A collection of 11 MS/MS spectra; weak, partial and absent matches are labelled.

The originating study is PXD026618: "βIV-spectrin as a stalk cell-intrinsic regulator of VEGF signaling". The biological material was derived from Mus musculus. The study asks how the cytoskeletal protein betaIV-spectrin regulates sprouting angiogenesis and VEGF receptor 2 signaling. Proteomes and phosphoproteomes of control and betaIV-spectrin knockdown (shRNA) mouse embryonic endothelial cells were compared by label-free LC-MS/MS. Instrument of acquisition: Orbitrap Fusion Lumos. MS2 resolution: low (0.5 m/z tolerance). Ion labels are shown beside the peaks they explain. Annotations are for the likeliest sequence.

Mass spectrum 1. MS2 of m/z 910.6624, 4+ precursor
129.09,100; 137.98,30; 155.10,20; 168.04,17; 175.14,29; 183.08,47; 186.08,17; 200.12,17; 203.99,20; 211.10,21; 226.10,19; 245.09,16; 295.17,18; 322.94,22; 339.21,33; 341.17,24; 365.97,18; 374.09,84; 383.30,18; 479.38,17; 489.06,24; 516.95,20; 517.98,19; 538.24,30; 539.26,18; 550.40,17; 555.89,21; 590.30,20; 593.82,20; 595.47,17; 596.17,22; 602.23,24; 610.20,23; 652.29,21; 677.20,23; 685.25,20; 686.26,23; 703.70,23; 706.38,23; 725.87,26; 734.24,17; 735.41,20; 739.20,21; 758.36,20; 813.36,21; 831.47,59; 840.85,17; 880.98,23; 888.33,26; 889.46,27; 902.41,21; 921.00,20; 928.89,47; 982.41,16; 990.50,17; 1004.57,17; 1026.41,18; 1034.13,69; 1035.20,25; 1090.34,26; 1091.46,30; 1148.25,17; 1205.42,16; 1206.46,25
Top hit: no peptide assigned

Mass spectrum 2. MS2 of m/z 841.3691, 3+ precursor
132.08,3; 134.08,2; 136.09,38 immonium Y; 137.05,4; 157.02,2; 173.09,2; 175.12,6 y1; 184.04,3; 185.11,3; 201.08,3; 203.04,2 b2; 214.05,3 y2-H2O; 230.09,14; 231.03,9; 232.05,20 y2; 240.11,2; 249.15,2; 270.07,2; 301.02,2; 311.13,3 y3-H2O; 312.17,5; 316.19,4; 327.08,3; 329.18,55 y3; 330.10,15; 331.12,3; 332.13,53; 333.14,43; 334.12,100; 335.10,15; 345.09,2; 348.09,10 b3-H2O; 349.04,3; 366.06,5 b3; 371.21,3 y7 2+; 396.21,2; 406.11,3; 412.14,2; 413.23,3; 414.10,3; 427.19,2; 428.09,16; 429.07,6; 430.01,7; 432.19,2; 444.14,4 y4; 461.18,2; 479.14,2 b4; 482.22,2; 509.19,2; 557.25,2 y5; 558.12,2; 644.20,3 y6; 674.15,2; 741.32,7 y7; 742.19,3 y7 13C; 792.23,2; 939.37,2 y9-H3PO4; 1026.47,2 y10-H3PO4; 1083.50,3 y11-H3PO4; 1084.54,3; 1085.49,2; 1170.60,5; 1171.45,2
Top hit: DSYLSGSLSSGSLSGSES(ph)PSLDPGR (0.75); DSYLSGSLSSGSLSGS(ph)ESPSLDPGR (0.10)
Same sequence; the site is what is uncertain.

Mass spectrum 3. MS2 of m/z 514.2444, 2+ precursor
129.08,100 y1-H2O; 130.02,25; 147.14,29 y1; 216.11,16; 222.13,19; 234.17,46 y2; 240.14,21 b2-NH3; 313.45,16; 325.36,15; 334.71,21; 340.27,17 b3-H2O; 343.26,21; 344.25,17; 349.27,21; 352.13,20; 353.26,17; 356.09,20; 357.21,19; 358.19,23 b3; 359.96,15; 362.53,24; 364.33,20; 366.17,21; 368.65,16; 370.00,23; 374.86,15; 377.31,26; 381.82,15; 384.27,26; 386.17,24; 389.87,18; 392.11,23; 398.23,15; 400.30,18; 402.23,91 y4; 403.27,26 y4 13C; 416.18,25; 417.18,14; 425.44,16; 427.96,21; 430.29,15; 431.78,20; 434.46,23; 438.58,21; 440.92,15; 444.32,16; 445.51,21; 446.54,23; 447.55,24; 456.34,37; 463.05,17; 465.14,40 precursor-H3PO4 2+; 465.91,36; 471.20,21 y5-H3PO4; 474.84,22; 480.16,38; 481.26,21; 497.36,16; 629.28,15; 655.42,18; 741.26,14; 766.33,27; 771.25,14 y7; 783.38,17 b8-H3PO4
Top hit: KQTTS(ph)PASK (0.80); KQTT(ph)SPASK (0.15)
Same sequence; the site is what is uncertain.

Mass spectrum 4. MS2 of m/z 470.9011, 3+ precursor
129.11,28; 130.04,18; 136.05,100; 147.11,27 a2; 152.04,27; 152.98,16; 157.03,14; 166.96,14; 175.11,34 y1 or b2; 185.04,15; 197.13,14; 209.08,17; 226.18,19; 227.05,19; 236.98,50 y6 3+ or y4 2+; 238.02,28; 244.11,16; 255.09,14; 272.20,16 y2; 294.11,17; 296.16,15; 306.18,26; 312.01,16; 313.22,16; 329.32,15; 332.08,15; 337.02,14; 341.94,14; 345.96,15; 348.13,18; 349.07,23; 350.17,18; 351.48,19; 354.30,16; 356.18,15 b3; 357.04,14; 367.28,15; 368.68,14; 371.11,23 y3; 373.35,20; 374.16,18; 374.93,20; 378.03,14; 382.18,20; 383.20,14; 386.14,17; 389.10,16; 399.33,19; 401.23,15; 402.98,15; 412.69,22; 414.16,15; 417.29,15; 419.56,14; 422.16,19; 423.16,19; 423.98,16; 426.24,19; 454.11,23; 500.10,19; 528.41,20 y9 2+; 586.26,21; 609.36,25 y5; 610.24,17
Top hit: SST(ph)PLHVHTVPR (0.45); S(ph)STPLHVHTVPR (0.30); SS(ph)TPLHVHTVPR (0.25)
Same sequence; the site is what is uncertain.

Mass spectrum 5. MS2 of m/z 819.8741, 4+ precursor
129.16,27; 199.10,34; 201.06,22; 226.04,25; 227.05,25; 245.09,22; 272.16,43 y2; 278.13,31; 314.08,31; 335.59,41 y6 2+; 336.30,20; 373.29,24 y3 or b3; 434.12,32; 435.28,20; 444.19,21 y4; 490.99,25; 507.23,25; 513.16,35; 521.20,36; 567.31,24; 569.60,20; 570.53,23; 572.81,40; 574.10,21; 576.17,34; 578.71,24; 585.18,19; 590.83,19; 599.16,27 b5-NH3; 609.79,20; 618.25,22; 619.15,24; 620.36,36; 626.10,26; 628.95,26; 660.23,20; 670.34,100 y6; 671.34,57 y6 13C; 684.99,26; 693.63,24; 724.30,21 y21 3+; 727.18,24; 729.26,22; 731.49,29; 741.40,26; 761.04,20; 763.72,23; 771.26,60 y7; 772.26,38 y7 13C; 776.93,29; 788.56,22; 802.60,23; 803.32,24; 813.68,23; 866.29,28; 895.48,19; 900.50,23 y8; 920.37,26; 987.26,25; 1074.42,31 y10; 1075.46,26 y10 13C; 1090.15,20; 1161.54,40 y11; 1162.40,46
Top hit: VSWENPS(ph)PEKPSAPESAQLSSSETPEATPR via the M+1 peak (0.40); VSWENPSPEKPSAPES(ph)AQLSSSETPEATPR via the M+1 peak (0.20); VSWENPSPEKPS(ph)APESAQLSSSETPEATPR via the M+1 peak (0.10); VS(ph)WENPSPEKPSAPESAQLSSSETPEATPR via the M+1 peak (0.10)
Same sequence; the site is what is uncertain.

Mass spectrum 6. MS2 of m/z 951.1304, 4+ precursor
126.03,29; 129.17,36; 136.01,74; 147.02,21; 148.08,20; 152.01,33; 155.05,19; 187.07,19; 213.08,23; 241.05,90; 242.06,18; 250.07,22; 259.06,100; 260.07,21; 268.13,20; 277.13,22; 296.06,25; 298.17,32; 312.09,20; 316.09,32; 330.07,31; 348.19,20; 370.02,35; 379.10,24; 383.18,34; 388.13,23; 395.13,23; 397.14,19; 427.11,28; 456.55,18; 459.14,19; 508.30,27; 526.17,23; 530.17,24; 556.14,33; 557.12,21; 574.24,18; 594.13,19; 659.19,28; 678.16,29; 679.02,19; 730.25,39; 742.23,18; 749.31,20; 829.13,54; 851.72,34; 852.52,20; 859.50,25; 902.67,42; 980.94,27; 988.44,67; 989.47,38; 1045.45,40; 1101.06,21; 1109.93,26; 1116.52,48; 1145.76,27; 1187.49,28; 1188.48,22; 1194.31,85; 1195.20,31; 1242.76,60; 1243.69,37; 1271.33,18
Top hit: no peptide assigned

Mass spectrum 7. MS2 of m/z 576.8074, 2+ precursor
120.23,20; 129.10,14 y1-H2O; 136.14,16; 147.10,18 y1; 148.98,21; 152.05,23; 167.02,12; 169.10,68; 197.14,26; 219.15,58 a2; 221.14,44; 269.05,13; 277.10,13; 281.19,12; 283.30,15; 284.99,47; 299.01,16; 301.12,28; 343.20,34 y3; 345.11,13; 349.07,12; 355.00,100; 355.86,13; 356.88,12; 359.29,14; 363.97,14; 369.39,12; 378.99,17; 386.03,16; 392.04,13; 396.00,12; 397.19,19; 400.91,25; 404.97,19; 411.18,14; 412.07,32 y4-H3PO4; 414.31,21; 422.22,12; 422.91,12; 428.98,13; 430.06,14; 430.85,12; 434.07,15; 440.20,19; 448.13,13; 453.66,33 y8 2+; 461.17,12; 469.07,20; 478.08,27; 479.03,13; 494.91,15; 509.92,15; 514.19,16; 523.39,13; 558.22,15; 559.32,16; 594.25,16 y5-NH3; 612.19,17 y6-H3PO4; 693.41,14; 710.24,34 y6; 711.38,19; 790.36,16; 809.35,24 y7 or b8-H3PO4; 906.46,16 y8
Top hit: FVPVVTS(ph)PVK (0.90); FVPVVT(ph)SPVK (0.05)
Same sequence; the site is what is uncertain.
Formula: C52H86N11O16P
Calculated monoisotopic mass: 1151.5992 Da
Order not fixed by the main ion series: F1-V2, P3-V4, V5-S7, P8-V9

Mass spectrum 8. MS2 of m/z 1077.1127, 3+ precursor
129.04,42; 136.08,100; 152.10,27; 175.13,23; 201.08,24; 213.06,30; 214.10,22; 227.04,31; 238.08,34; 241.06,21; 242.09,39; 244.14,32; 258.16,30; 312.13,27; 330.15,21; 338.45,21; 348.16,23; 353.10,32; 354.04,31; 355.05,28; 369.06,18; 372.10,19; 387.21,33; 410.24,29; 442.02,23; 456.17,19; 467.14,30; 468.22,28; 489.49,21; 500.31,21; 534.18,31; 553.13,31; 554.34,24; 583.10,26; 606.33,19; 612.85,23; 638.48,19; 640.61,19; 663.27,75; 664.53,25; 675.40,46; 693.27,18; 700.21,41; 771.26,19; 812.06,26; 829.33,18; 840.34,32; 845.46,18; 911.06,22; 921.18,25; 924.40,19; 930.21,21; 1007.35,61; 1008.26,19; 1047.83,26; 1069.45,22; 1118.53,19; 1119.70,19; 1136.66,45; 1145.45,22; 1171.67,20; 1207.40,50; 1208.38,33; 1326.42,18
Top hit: no peptide assigned

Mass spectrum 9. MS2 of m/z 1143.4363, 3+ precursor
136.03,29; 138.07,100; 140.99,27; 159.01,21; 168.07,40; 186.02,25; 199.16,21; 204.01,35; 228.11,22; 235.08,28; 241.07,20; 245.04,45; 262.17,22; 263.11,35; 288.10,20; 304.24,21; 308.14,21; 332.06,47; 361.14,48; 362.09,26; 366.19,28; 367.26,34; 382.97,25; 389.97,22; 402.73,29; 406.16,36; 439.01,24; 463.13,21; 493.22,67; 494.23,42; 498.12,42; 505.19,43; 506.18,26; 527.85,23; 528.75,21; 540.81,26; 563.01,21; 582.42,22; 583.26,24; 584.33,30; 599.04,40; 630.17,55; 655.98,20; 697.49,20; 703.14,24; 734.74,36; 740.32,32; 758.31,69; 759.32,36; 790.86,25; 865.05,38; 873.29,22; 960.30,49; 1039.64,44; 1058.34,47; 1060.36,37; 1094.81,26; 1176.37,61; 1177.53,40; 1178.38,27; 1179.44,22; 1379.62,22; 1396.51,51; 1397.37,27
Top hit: unidentified

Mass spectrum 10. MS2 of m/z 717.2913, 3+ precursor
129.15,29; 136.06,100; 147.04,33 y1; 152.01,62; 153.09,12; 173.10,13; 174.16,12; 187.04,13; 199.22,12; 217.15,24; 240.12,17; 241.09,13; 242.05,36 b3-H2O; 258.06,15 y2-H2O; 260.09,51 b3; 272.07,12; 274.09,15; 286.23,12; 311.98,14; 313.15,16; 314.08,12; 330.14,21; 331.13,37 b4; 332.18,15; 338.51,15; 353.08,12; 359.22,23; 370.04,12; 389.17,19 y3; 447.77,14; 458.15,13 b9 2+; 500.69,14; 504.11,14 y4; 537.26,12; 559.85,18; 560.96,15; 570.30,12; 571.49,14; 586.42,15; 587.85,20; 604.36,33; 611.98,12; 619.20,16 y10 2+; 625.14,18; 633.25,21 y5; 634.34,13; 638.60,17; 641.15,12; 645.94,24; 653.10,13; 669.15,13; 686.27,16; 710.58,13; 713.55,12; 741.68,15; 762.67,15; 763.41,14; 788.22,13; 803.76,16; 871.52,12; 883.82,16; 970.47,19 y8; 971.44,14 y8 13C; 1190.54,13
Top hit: GSDAVSETS(ph)S(ph)VSHIEDLEK (0.40); GSDAVS(ph)ETSS(ph)VSHIEDLEK (0.15); GSDAVS(ph)ETS(ph)SVSHIEDLEK (0.10); GSDAVSET(ph)SS(ph)VSHIEDLEK (0.05)
Same sequence; the site is what is uncertain.

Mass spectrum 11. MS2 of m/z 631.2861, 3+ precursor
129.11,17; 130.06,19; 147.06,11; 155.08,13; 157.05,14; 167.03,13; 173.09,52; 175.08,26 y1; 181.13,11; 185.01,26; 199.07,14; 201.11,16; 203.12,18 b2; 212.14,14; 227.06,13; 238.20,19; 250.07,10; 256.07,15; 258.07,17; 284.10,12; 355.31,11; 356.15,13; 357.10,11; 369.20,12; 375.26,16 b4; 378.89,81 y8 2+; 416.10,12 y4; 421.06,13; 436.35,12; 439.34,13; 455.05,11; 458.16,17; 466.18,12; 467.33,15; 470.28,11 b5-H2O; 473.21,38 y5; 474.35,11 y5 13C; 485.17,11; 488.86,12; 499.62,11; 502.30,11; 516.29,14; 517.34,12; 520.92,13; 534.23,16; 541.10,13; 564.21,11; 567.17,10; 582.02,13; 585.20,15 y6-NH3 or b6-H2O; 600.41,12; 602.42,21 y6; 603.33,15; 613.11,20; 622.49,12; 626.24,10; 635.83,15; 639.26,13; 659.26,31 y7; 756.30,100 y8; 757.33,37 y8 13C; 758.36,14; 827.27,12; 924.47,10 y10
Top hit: TTATLDPTS(ph)PAPGEGPSGR (0.85); TTATLDPT(ph)SPAPGEGPSGR (0.15)
Same sequence; the site is what is uncertain.
Formula: C75H123N22O33P
Calculated monoisotopic mass: 1890.8361 Da
Order not fixed by the main ion series: A3-T4, L5-S9, P10-A11, P16-G18